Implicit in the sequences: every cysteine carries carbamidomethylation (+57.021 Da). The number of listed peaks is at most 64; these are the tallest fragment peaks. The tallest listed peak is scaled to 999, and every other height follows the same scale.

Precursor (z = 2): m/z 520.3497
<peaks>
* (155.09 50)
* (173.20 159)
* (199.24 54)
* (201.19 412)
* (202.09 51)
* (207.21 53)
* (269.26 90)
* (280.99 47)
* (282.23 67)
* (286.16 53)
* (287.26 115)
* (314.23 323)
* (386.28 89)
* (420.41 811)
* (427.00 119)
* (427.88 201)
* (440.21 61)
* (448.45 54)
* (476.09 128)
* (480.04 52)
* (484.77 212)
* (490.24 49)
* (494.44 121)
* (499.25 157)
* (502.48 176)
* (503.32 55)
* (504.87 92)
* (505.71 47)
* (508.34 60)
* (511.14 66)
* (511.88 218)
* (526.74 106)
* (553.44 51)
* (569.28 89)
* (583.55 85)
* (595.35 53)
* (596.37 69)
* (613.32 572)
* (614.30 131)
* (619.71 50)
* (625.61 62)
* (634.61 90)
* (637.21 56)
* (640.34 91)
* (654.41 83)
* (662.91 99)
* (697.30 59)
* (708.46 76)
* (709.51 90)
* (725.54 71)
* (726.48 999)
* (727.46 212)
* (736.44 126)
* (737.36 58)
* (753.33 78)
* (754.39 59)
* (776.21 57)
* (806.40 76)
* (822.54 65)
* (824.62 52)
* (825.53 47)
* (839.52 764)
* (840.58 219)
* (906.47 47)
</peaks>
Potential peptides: {"AEILNLVK[Label:13C(6)]K[Label:13C(6)]": 0.99}
Formula: C35[13C]12H86N12O13 | Calculated monoisotopic mass: 1038.6840 Da | Precursor error: +0.8 ppm | Matched intensity: 68% | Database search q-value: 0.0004 | Protein: Collagen alpha-3(VI) chain (Col6a3, E9PWQ3) | Protein positions: 896-904 | Precursor neutral mass: 1038.685 Da | Order not shown by the fragments: none
Identified fragments: 726.48 (y6); 420.41 (y7²⁺); 839.52 (y7); 613.32 (y5); 201.19 (b2); 314.23 (b3); 840.58 (y7 M+1); 727.46 (y6 M+1); 484.77 (y8²⁺); 173.20 (a2); 499.25 (y4); 614.30 (y5 M+1); 736.44 (b7-NH3); 427.00 (b4); 287.26 (y2); 269.26 (y2-H2O); 709.51 (y6-NH3); 386.28 (y3); 654.41 (b6); 753.33 (b7); 708.46 (y6-H2O); 596.37 (y5-NH3); 822.54 (y7-NH3); 737.36 (b7-NH3 M+1); 637.21 (b6-NH3); 595.35 (y5-H2O); 286.16 (a3)

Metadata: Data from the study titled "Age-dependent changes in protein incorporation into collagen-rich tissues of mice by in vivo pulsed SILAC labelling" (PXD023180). Sample from Mus musculus. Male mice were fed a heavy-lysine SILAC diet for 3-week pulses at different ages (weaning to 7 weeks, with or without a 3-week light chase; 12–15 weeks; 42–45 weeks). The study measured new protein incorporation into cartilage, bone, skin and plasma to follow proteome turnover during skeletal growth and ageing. Recorded for this sample: treatment: pulsed SILAC heavy lysine diet. The protease here was trypsin. Fragmentation method: CID. Expect fragment mass errors of up to 0.5 m/z.